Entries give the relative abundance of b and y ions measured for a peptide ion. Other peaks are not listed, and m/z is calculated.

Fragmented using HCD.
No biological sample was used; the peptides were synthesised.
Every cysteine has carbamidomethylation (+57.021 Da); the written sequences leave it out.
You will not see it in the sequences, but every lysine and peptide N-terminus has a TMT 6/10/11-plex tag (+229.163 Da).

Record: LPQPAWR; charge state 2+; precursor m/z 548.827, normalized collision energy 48
{175.12, 0.760} "y1"
{343.25, 1.000} "b1"
{361.20, 0.110} "y2"
{432.24, 0.030} "y3"
{440.31, 0.100} "b2"
{529.29, 0.380} "y4"
{568.37, 0.600} "b3"
{657.35, 0.020} "y5"
{665.42, 0.020} "b4"
{736.46, 0.050} "b5"
{754.40, 0.380} "y6"

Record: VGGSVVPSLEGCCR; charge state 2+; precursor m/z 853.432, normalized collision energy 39
{175.12, 0.290} "y1"
{329.24, 0.460} "b1"
{335.15, 0.130} "y2"
{386.26, 0.190} "b2"
{443.28, 0.190} "b3"
{489.71, 0.020} "y8^2+"
{495.18, 0.050} "y3"
{530.31, 0.810} "b4"
{552.20, 0.780} "y4"
{629.38, 1.000} "b5"
{681.24, 0.070} "y5"
{728.45, 0.750} "b6"
{794.33, 0.060} "y6"
{881.36, 0.050} "y7"
{912.54, 0.080} "b8"
{978.41, 0.510} "y8"
{1025.62, 0.020} "b9"
{1077.48, 0.120} "y9"
{1154.66, 0.040} "b10"
{1176.55, 0.050} "y10"
{1263.58, 0.030} "y11"
{1320.60, 0.060} "y12"
{1377.62, 0.170} "y13"

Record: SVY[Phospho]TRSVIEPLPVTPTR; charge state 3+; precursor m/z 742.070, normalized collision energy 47
{175.12, 1.000} "y1"
{317.20, 0.500} "b1"
{373.22, 0.560} "y3"
{416.27, 0.470} "b2"
{458.73, 0.170} "b5^2+"
{474.27, 0.300} "y4"
{551.78, 0.100} "b7^2+"
{573.34, 0.140} "y5"
{608.32, 0.270} "b8^2+"
{659.30, 0.300} "b3"
{670.39, 0.760} "y6"
{672.84, 0.810} "b9^2+"
{721.37, 0.220} "b10^2+"
{777.91, 0.120} "b11^2+"
{783.47, 0.130} "y7"
{880.53, 0.880} "y8"
{1009.57, 0.170} "y9"
{1122.65, 0.170} "y10"
{1221.72, 0.110} "y11"

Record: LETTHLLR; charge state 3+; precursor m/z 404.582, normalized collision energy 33
{175.12, 0.340} "y1"
{269.68, 0.660} "y4^2+"
{288.20, 0.360} "y2"
{320.20, 0.080} "y5^2+"
{343.25, 0.220} "b1"
{370.72, 0.040} "y6^2+"
{401.29, 1.000} "y3"
{406.23, 0.110} "b5^2+"
{435.25, 0.020} "y7^2+"
{462.77, 0.020} "b6^2+"
{472.30, 0.460} "b2"
{538.35, 0.450} "y4"
{573.34, 0.350} "b3"
{639.39, 0.090} "y5"
{674.39, 0.330} "b4"
{740.44, 0.030} "y6"
{869.48, 0.040} "y7"

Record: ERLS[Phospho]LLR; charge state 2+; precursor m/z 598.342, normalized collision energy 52
{175.12, 1.000} "y1"
{288.20, 0.090} "y2"
{359.21, 0.200} "b1"
{401.29, 0.040} "y3"
{515.31, 0.120} "b2"
{628.40, 0.040} "b3"

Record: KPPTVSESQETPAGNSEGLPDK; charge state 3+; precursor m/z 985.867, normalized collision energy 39
{294.22, 0.030} "b1^2+"
{294.68, 0.020} "y3^2+"
{342.74, 0.010} "b2^2+"
{376.28, 0.520} "y1"
{441.79, 0.110} "b4^2+"
{491.33, 0.110} "b5^2+"
{534.84, 0.100} "b6^2+"
{587.43, 0.720} "b1"
{588.36, 1.000} "y3"
{599.37, 0.230} "b7^2+"
{642.88, 0.180} "b8^2+"
{657.35, 0.050} "y11^2+"
{684.48, 0.020} "b2"
{701.44, 0.070} "y4"
{706.91, 0.220} "b9^2+"
{758.46, 0.180} "y5"
{771.43, 0.260} "b10^2+"
{821.96, 0.110} "b11^2+"
{882.58, 0.030} "b4"
{887.50, 0.060} "y6"
{974.54, 0.070} "y7"
{981.65, 0.050} "b5"
{1068.68, 0.020} "b6"
{1088.58, 0.020} "y8"
{1145.60, 0.060} "y9"
{1197.72, 0.040} "b7"
{1216.64, 0.020} "y10"
{1284.76, 0.030} "b8"
{1313.69, 0.120} "y11"
{1412.81, 0.020} "b9"
{1414.74, 0.020} "y12"
{1541.86, 0.020} "b10"
{1642.91, 0.010} "b11"

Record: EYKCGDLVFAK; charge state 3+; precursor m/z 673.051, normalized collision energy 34
{359.21, 0.090} "b1"
{376.28, 0.140} "y1"
{440.27, 0.050} "b3^2+"
{447.31, 0.160} "y2"
{520.29, 0.030} "b4^2+"
{522.28, 0.020} "b2"
{548.80, 0.030} "b5^2+"
{594.38, 0.300} "y3"
{606.31, 1.000} "b6^2+"
{662.85, 0.280} "b7^2+"
{693.45, 0.110} "y4"
{712.39, 0.230} "b8^2+"
{748.44, 0.020} "y9^2+"
{785.92, 0.080} "b9^2+"
{806.53, 0.170} "y5"
{821.44, 0.040} "b10^2+"
{829.97, 0.060} "y10^2+"
{978.58, 0.020} "y7"
{1138.61, 0.020} "y8"
{1211.61, 0.020} "b6"
{1324.70, 0.010} "b7"

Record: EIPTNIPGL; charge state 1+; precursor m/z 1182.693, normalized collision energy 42
{286.18, 0.050} "y3"
{359.21, 1.000} "b1"
{472.30, 0.340} "b2"
{569.35, 0.040} "b3"
{670.40, 0.050} "b4"
{784.44, 0.050} "b5"

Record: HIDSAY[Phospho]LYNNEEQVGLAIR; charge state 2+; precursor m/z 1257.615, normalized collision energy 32
{175.12, 0.290} "y1"
{288.20, 0.050} "y2"
{359.24, 0.140} "y3"
{367.23, 0.730} "b1"
{480.31, 0.450} "b2"
{529.35, 0.230} "y5"
{595.34, 1.000} "b3"
{628.41, 0.100} "y6"
{682.37, 0.150} "b4"
{753.41, 0.140} "b5"
{756.47, 0.170} "y7"
{885.52, 0.160} "y8"
{996.44, 0.130} "b6"
{1014.56, 0.090} "y9"
{1109.52, 0.080} "b7"
{1128.60, 0.100} "y10"
{1242.64, 0.120} "y11"
{1272.59, 0.050} "b8"
{1386.63, 0.060} "b9"
{1405.71, 0.120} "y12"
{1518.79, 0.110} "y13"
{1919.89, 0.090} "y16"

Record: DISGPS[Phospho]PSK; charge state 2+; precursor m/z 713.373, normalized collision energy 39
{345.20, 1.000} "b1"
{376.28, 0.640} "y1"
{458.28, 0.390} "b2"
{463.31, 0.100} "y2"
{545.31, 0.410} "b3"
{560.36, 0.930} "y3"
{602.33, 0.370} "b4"
{699.39, 0.060} "b5"

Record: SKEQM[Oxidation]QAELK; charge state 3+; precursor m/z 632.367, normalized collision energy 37
{317.20, 0.128} "b1"
{337.73, 0.149} "b2^2+"
{376.28, 0.873} "y1"
{402.26, 0.724} "b3^2+"
{466.28, 0.958} "b4^2+"
{489.36, 0.936} "y2"
{539.80, 0.287} "b5^2+"
{603.83, 0.511} "b6^2+"
{618.40, 0.840} "y3"
{639.35, 0.255} "b7^2+"
{689.44, 1.000} "y4"
{703.87, 0.340} "b8^2+"
{760.41, 0.192} "b9^2+"
{789.95, 0.053} "y9^2+"
{803.50, 0.149} "b3"
{817.50, 0.404} "y5"
{931.56, 0.192} "b4"
{1519.82, 0.202} "b9"